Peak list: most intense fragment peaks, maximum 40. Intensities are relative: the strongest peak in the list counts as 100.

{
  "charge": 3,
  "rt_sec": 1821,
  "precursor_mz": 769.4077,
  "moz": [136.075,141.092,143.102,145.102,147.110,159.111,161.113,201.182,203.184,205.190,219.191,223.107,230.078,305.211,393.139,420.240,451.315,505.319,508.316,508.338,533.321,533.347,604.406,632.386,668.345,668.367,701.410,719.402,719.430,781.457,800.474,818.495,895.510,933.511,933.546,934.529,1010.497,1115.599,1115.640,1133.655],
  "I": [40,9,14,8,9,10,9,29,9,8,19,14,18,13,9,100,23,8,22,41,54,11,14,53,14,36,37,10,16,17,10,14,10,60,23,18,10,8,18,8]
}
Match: [iTRAQ8plex]-DLVSVDLSYN[Deamidated]NLC[Carbamidomethyl]GK[iTRAQ8plex], toss-up, 60%; alternatively [iTRAQ8plex]-DLVSVDLSYNN[Deamidated]LC[Carbamidomethyl]GK[iTRAQ8plex], long shot, 20%; alternatively [iTRAQ8plex]-DLVSVDLSYNNLC[Carbamidomethyl]GK[iTRAQ8plex] selected as M+1, long shot, 15%
Observed mass: 2305.201 Da
Interpreted peaks, assuming the first: 451.315 = y1 +K[iTRAQ8plex], 508.338 = y2 +G, 668.367 = y3 +C[Carbamidomethyl], 781.457 = y4 +L, 895.510 = y5 +N, 420.240 = b1 +[iTRAQ8plex]-D, 533.321 = b2 +L, 632.386 = b3 +V, 719.430 = b4 +S, 818.495 = b5 +V, 933.511 = b6 +D, 1133.655 = b8 +LS, 701.410 = b4-H2O, 800.474 = b5-H2O, 1115.640 = b8-H2O, 604.406 = a3, 230.078 = internal N[Deamidated]N, 393.139 = internal YN[Deamidated]N, 136.075 = imm Y, 305.211 = cleaved tag

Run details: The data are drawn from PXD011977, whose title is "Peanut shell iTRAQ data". Source species: Arachis hypogaea. Proteolysis: trypsin. Spectra were acquired on TripleTOF 5600.